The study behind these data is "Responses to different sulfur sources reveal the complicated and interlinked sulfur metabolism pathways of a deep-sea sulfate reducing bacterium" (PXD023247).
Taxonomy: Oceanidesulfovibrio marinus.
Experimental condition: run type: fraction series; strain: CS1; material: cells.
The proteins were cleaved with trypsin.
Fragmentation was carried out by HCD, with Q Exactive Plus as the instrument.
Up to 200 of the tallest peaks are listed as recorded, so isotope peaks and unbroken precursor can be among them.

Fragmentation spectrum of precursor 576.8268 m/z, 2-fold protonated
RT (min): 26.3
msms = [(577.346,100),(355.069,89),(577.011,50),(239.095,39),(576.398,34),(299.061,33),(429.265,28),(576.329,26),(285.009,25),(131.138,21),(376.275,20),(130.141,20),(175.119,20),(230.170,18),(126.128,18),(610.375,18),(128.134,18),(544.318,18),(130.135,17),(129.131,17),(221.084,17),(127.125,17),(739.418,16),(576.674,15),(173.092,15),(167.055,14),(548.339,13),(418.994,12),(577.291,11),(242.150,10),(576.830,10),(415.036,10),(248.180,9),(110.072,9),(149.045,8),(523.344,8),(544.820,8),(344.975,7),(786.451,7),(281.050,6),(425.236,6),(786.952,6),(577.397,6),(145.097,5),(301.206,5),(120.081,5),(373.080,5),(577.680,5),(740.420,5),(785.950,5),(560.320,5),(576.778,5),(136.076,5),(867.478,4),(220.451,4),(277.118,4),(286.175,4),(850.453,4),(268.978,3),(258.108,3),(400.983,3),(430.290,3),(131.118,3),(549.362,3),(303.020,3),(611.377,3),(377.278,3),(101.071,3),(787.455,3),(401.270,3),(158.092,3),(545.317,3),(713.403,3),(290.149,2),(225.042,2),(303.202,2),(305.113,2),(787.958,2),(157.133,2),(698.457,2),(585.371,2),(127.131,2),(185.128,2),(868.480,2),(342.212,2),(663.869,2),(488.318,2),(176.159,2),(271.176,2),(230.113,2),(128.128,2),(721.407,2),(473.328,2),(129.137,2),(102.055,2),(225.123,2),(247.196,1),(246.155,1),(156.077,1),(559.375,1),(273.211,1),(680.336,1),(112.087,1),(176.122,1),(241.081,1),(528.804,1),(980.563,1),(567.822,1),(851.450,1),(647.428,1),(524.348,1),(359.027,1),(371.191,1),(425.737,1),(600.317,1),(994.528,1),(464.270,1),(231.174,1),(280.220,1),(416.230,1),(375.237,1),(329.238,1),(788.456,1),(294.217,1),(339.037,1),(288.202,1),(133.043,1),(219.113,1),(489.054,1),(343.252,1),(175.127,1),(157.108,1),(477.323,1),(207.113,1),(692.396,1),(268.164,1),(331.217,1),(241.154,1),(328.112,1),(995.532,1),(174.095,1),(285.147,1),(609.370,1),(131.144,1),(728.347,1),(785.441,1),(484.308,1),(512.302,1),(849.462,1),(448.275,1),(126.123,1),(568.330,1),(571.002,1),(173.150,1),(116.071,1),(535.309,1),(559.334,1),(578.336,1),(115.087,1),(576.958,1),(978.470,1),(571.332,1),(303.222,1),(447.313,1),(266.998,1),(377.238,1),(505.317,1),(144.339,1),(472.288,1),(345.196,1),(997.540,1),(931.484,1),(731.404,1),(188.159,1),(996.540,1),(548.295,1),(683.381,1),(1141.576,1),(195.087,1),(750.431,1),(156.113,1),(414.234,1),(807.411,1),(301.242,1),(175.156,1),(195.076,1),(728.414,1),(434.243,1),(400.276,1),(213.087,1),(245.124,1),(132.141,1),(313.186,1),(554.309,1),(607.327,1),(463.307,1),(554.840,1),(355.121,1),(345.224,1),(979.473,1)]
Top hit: TALQESFK[+229.1629] [99%]
Mods: a TMT 6/10/11-plex tag on K8 | Calculated mass: 1151.6389 Da | Precursor error: +0.1 ppm | Explained intensity: 27% | Organism: Oceanidesulfovibrio marinus | Measured neutral mass: 1151.639 Da | Order taken from the database: T1-A2
Fragment ions:
imm Q	101.07
imm E	102.06
imm F	120.08
reporter ion	126.12
reporter ion	126.13
reporter ion	127.13
reporter ion	127.13
reporter ion	128.13
reporter ion	128.13
reporter ion	129.13
reporter ion	129.14
reporter ion	130.14
reporter ion	130.14
reporter ion	131.14
reporter ion	131.14
reporter ion isotope	132.14
a2	145.10
b2	173.09
b2 isotope	174.10
intact tag	230.17
intact tag isotope	231.17
b3-H2O	268.16
b3	286.18
y1	376.28
y1 isotope	377.28
b4	414.23
y5-H2O^2	425.24
y5-H2O^2 isotope	425.74
y5^2	434.24
y2	523.34
y2 isotope	524.35
p-H2O^2	567.82
p^2	576.83
y3	610.38
y3 isotope	611.38
y4-H2O	721.41
y4	739.42
y4 isotope	740.42
y5-H2O	849.46
y5-NH3	850.45
y5-NH3 isotope	851.45
y5	867.48
y5 isotope	868.48
y6	980.56